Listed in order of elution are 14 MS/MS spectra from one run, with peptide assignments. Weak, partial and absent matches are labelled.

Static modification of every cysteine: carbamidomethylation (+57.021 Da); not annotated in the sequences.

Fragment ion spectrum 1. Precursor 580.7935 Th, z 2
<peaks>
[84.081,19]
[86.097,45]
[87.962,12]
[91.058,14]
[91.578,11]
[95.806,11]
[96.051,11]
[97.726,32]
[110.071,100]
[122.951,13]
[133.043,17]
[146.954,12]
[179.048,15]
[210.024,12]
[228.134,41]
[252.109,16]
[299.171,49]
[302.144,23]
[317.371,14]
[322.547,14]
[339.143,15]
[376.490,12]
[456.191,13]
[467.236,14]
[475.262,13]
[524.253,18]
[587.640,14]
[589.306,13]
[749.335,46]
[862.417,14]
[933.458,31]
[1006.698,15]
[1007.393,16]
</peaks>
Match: no reliable match
Measured neutral mass: 1159.572 Da

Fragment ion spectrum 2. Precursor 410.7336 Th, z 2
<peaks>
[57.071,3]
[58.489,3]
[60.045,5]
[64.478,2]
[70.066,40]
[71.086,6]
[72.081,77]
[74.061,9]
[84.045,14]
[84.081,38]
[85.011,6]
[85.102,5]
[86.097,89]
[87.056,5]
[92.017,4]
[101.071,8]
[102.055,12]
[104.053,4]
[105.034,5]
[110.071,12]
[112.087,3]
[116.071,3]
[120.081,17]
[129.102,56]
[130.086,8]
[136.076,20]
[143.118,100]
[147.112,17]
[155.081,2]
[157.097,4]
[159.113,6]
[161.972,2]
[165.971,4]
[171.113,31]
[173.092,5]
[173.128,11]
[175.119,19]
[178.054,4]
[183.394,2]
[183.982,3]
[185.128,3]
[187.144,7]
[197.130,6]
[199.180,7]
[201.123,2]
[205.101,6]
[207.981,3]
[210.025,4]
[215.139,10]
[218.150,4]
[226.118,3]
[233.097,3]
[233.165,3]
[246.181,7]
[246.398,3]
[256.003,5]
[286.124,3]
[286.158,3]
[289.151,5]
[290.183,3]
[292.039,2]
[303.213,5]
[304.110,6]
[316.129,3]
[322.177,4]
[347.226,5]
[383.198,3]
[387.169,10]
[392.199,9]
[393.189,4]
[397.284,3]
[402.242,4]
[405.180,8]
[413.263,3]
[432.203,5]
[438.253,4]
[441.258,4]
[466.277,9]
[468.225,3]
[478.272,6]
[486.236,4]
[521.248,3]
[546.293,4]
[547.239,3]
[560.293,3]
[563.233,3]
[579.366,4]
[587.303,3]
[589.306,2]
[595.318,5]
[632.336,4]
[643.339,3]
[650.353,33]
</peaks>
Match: AVATMTVK
Probability correct: 70%
Not ruled out: anything else (prob. 30%)
Measured neutral mass: 819.453 Da
Ions assigned: 72.081 (imm V), 74.061 (imm T), 84.081 (imm K-NH3), 104.053 (imm M), 129.102 (y1-H2O), 130.086 (y1-NH3), 143.118 (a2), 147.112 (y1), 171.113 (b2), 246.181 (y2), 347.226 (y3), 405.180 (internal ATMT), 478.272 (y4), 632.336 (y6-H2O), 650.353 (y6)

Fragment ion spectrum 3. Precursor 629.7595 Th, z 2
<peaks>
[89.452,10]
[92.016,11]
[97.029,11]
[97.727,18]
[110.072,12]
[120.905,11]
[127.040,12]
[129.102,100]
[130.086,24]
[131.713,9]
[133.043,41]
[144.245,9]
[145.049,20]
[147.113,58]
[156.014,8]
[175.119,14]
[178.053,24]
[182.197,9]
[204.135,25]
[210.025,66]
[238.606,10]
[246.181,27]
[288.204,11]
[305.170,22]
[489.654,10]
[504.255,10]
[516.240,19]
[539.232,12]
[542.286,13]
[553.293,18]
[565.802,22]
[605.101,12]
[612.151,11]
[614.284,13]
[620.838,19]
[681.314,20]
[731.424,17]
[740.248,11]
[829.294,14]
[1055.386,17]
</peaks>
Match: unidentified
Measured neutral mass: 1257.504 Da

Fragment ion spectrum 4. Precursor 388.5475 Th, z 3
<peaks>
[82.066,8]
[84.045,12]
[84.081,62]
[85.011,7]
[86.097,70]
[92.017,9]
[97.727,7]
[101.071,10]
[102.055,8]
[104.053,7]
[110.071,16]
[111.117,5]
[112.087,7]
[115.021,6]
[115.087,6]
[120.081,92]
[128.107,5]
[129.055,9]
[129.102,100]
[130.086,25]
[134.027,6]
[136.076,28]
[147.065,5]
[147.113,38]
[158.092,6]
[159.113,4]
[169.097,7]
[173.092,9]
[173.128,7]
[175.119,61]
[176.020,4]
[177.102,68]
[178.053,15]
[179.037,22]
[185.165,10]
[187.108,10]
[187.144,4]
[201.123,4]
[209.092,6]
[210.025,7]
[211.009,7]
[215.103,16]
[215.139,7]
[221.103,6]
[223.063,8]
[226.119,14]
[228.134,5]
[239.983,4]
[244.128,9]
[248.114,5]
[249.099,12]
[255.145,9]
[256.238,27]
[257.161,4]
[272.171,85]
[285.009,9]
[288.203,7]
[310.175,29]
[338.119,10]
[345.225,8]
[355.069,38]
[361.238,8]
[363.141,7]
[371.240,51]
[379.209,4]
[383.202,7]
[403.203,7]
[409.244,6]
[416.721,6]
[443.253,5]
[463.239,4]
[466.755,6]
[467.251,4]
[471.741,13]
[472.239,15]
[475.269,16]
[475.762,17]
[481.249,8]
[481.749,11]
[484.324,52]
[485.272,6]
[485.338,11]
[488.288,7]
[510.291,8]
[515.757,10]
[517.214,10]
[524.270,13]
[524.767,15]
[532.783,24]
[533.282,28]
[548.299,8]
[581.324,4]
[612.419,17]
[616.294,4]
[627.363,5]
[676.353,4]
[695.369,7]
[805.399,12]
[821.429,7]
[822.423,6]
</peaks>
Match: no reliable match
Measured neutral mass: 1162.621 Da

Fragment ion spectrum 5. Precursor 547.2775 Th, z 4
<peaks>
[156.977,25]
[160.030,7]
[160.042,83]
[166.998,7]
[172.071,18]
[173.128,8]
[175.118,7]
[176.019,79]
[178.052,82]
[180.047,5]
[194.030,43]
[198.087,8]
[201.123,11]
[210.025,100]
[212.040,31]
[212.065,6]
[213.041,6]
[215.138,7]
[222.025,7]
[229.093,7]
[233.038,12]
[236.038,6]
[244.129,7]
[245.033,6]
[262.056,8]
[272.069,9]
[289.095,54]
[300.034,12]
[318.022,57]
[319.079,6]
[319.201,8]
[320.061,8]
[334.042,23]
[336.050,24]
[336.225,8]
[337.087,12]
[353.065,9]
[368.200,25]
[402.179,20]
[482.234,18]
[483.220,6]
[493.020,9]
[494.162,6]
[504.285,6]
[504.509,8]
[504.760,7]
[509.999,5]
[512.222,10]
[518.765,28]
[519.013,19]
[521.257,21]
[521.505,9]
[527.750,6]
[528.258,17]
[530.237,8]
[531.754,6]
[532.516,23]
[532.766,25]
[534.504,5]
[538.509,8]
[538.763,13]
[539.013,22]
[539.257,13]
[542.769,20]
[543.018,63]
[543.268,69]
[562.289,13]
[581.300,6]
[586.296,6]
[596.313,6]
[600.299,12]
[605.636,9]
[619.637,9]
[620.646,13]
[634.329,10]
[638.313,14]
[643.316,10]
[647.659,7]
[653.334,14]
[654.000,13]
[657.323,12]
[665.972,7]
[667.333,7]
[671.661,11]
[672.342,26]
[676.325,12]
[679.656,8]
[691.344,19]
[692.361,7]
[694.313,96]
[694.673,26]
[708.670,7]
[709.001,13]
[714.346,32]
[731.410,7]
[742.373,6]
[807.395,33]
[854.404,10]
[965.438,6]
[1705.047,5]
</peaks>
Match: none found
Measured neutral mass: 2185.081 Da

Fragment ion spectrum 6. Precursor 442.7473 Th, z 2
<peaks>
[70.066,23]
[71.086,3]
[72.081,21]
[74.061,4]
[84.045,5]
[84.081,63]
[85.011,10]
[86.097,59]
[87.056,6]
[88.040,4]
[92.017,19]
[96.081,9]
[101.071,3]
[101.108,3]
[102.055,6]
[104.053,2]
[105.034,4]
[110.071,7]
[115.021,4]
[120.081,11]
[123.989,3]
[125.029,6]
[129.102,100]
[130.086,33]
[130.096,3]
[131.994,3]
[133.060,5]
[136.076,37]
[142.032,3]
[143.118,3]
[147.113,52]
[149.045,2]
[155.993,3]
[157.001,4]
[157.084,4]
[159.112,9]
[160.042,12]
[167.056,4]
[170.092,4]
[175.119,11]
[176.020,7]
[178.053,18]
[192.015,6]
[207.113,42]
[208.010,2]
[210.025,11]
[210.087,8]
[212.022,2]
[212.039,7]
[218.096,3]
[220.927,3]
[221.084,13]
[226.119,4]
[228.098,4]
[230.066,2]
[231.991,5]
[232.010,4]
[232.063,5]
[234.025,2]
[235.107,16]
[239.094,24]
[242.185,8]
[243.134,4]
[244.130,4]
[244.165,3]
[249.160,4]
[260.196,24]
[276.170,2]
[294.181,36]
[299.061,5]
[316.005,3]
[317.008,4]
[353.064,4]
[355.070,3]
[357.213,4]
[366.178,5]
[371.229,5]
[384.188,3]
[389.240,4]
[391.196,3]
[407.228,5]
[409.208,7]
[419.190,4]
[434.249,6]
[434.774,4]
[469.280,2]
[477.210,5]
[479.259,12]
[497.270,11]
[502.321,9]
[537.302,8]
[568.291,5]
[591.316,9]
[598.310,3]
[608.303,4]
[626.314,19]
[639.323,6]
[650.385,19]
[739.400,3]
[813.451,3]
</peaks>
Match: AYLKDFK
Probability correct: 99%
Not ruled out: none
Theoretical neutral mass: 883.4804 Da
Bonds covered: 6 of 6
Measured neutral mass: 883.480 Da
Ions assigned: 84.081 (imm K-NH3), 86.097 (imm L/I), 88.040 (imm D), 101.108 (imm K), 120.081 (imm F), 129.102 (y1-H2O), 130.086 (y1-NH3), 136.076 (imm Y), 147.113 (y1), 207.113 (a2), 235.107 (b2), 276.170 (y2-H2O), 294.181 (y2), 357.213 (internal LKD), 391.196 (y3-H2O), 407.228 (y6++), 409.208 (y3), 537.302 (y4), 591.316 (b5), 650.385 (y5), 813.451 (y6)

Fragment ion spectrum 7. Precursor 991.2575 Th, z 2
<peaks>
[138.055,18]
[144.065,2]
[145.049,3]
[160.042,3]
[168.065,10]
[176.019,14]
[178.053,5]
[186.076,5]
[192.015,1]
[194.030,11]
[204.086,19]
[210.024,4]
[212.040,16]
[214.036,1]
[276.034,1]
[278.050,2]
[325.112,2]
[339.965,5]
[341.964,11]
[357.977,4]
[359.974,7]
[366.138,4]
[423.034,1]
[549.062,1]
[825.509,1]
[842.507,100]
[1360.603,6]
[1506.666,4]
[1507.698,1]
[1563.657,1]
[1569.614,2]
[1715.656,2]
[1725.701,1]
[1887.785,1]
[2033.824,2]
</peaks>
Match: unassigned
Measured neutral mass: 1980.500 Da

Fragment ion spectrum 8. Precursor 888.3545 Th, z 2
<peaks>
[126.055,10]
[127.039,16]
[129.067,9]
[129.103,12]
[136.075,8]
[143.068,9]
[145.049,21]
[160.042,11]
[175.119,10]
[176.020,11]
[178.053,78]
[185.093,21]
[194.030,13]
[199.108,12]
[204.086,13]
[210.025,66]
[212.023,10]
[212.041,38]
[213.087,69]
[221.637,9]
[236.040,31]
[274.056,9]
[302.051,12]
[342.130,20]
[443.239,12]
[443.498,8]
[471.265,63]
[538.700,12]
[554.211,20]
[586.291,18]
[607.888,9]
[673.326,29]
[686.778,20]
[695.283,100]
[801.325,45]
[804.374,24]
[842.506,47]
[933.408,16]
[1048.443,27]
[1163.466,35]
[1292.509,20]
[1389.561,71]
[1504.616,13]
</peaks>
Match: SSPDPEDDEMSDGPAAR
Probability correct: 99%
Not ruled out: none
Theoretical neutral mass: 1774.6952 Da
Bonds covered: 11 of 16
Measured neutral mass: 1774.694 Da
Ions assigned: 175.119 (y1), 185.093 (internal SP), 213.087 (internal PD), 342.130 (internal DPE), 471.265 (y5), 554.211 (internal PDPED), 586.291 (y6), 673.326 (y7), 686.778 (y13-NH3++), 695.283 (y13++), 801.325 (y15++), 804.374 (y8), 933.408 (y9), 1048.443 (y10), 1163.466 (y11), 1292.509 (y12), 1389.561 (y13)

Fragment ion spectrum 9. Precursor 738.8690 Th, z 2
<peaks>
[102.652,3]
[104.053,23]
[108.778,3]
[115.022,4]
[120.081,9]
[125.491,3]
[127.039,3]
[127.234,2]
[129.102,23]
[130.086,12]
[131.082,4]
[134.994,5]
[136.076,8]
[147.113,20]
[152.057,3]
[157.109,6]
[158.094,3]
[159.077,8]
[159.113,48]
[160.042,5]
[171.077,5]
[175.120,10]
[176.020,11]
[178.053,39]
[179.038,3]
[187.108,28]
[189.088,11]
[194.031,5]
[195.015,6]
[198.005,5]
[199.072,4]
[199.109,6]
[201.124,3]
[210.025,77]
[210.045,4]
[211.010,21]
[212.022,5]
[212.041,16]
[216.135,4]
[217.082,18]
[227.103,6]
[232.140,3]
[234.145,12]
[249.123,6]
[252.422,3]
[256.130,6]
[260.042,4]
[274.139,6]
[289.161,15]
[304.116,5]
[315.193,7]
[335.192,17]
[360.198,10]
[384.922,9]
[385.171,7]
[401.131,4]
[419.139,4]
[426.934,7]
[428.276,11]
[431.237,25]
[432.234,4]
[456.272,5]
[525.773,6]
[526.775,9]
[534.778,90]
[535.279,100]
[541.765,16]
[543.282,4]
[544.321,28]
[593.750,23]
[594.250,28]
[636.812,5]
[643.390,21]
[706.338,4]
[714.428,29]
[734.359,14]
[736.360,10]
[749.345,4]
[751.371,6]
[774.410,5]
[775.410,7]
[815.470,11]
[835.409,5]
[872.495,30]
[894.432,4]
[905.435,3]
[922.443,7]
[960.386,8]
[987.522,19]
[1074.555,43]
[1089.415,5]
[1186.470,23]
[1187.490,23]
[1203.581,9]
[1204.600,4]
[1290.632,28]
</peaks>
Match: SVSESDGTAVIAAGGR
Probability correct: 99%
Not ruled out: none
Theoretical neutral mass: 1475.7216 Da
Bonds covered: 14 of 15
Measured neutral mass: 1475.723 Da
Ions assigned: 157.109 (y1-H2O), 158.094 (y1-NH3), 159.113 (a2), 175.120 (y1), 187.108 (b2), 232.140 (y2), 256.130 (b3-H2O), 274.139 (b3), 289.161 (y3), 304.116 (internal SES), 360.198 (y4), 385.171 (b4-H2O), 419.139 (internal SESD), 431.237 (y5), 544.321 (y6), 636.812 (y14-H2O++), 643.390 (y7), 714.428 (y8), 815.470 (y9), 872.495 (y10), 987.522 (y11), 1074.555 (y12), 1203.581 (y13), 1290.632 (y14)

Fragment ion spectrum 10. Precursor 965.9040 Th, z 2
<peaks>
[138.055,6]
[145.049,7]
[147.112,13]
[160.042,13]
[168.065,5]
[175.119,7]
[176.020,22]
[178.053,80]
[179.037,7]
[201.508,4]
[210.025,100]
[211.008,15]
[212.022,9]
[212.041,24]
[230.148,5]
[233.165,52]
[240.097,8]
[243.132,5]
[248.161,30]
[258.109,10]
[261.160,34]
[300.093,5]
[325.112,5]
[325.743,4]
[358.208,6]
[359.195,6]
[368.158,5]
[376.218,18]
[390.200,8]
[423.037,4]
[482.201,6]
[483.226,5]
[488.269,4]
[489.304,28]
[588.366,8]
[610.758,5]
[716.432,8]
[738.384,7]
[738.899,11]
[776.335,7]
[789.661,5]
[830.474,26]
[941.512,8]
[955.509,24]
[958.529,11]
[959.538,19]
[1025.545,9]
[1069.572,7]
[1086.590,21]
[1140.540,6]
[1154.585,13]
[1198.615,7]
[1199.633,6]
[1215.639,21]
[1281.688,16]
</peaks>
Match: unidentified
Measured neutral mass: 1929.793 Da

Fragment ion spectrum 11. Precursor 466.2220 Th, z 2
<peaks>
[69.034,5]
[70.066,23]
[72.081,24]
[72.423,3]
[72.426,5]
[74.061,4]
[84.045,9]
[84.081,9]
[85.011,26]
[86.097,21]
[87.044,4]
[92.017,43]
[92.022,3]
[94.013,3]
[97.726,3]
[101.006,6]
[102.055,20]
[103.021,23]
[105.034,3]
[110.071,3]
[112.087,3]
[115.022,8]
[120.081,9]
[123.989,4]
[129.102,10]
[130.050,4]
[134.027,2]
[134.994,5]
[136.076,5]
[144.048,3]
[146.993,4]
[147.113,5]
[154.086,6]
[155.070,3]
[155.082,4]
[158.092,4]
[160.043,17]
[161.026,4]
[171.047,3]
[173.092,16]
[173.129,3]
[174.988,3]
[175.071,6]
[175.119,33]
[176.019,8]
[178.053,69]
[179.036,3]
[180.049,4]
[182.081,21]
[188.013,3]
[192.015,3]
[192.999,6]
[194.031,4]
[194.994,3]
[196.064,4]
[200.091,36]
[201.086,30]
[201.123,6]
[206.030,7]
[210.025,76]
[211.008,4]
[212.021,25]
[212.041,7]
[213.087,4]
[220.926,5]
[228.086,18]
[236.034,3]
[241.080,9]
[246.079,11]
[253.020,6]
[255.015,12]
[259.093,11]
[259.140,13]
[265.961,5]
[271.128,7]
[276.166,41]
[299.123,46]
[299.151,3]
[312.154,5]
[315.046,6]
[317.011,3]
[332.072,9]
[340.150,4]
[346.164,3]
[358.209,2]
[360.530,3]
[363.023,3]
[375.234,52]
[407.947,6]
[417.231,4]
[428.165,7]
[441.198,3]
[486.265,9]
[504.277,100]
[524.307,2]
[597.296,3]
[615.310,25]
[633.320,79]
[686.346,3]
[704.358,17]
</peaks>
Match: not identified
Measured neutral mass: 930.429 Da

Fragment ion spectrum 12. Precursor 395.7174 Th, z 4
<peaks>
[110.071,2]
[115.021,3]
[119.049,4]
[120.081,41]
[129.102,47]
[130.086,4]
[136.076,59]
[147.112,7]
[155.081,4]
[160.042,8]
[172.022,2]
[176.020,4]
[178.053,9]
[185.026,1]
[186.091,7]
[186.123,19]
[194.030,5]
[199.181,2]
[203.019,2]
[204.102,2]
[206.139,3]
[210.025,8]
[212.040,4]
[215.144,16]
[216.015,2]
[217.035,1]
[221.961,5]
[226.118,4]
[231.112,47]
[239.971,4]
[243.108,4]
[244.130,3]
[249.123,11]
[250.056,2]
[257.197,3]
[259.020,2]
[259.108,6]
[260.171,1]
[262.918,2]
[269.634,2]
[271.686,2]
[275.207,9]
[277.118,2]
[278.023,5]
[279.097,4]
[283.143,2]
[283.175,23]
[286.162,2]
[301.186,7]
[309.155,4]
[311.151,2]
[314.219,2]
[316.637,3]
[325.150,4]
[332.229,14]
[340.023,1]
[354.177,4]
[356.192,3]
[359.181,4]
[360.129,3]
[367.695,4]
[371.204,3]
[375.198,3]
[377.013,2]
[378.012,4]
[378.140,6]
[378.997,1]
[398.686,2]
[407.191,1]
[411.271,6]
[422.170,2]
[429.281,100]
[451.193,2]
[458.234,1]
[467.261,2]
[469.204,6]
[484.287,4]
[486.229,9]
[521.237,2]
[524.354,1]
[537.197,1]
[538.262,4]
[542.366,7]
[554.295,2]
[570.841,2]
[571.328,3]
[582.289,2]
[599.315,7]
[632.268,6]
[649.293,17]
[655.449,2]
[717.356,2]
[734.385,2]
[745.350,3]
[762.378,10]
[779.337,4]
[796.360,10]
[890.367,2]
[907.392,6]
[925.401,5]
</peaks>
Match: EFYDKGGQILPGKK
Probability correct: 99%
Not ruled out: none
Theoretical neutral mass: 1578.8406 Da
Bonds covered: 8 of 13
Measured neutral mass: 1578.840 Da
Ions assigned: 120.081 (imm F), 129.102 (y1-H2O), 130.086 (y1-NH3), 136.076 (imm Y), 147.112 (y1), 155.081 (internal PG), 186.123 (internal KG), 215.144 (y4++), 243.108 (internal GGQ), 244.130 (internal DK), 249.123 (a2), 257.197 (y2-H2O), 259.108 (b2-H2O), 271.686 (y5++), 275.207 (y2), 277.118 (b2), 279.097 (internal YD), 283.175 (internal PGK), 314.219 (y3-H2O), 332.229 (y3), 356.192 (internal GGQI), 371.204 (internal KGGQ), 407.191 (internal YDK), 411.271 (y4-H2O), 422.170 (b3-H2O), 429.281 (y4), 537.197 (b4-H2O), 542.366 (y5), 570.841 (y11++), 655.449 (y6), 779.337 (b7-H2O), 907.392 (b8-H2O), 925.401 (b8)

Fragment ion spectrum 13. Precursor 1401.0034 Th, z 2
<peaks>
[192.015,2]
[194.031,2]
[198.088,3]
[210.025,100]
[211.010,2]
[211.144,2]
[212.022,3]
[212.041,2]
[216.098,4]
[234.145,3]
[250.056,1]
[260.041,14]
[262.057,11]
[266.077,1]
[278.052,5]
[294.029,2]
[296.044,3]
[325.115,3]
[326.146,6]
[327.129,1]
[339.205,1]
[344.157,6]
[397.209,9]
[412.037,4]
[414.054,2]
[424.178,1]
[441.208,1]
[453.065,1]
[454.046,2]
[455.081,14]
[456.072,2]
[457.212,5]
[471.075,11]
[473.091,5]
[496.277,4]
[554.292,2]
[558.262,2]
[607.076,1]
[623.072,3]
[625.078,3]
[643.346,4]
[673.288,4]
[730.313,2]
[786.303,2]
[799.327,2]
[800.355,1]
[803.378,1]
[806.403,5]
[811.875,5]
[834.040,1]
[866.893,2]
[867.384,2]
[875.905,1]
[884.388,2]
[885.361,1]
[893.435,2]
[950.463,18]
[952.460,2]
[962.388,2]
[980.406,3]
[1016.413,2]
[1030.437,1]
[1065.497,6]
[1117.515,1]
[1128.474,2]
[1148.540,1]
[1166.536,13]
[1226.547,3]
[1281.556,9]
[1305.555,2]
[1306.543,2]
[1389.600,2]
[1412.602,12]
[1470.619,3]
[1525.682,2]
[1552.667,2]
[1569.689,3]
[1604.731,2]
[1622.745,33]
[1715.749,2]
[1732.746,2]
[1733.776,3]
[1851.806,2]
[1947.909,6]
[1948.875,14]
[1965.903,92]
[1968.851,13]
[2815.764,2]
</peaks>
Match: not identified
Measured neutral mass: 2799.992 Da

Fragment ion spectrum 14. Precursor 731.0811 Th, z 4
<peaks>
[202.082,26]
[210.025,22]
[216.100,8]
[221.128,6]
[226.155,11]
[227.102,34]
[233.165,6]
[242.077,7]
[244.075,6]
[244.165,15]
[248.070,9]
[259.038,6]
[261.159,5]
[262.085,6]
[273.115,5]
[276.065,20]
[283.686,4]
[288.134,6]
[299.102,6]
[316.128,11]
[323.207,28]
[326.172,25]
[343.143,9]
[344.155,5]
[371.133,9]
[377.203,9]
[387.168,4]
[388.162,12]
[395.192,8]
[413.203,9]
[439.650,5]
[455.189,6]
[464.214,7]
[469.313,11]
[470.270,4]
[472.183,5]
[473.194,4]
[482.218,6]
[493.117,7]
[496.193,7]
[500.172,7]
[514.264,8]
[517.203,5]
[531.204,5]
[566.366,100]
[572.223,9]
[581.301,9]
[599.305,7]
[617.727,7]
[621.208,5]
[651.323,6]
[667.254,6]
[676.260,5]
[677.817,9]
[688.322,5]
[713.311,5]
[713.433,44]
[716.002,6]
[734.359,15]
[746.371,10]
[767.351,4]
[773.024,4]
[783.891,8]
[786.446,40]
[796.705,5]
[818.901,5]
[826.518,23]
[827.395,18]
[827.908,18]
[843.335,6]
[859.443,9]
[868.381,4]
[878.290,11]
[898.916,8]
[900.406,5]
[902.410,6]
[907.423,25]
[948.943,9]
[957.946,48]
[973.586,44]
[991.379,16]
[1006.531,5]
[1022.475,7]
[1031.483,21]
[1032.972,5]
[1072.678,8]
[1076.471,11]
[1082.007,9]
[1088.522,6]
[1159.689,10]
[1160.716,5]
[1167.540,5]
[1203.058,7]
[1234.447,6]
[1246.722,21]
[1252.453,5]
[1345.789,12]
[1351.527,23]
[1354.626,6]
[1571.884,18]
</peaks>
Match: no confident match
Measured neutral mass: 2920.295 Da
Several fragments fit a peptide of similar m/z: DCGCKPCICTVPEVSSVFIFPPKPK [z=4] - 244.165 (y2), 276.065 (b2), 469.313 (y4), 493.117 (b4), 566.366 (y5), 621.208 (b5), 713.433 (y6), 826.518 (y7), 878.290 (b7), 973.586 (y8), 991.379 (b8), 1159.689 (y10), 1246.722 (y11), 1252.453 (b10), 1345.789 (y12), 1351.527 (b11), 1571.884 (y14)

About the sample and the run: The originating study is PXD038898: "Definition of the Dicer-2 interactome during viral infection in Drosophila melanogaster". Organism(s): Drosophila melanogaster. The study maps in vivo protein partners of Dicer-2 in adult fruit flies by anti-GFP immunoprecipitation and mass spectrometry. Dicer-2 null flies complemented with wild-type, helicase-mutant or RNase III-mutant GFP::Dicer-2 were compared with control lines (wild-type and GFP-expressing) after mock (TRIS) or Drosophila C virus injection, in triplicate. Experimental condition: material: whole adult flies; extract: anti-GFP immunoprecipitate. For digestion, trypsin was used. Note that the instrument was Q Exactive.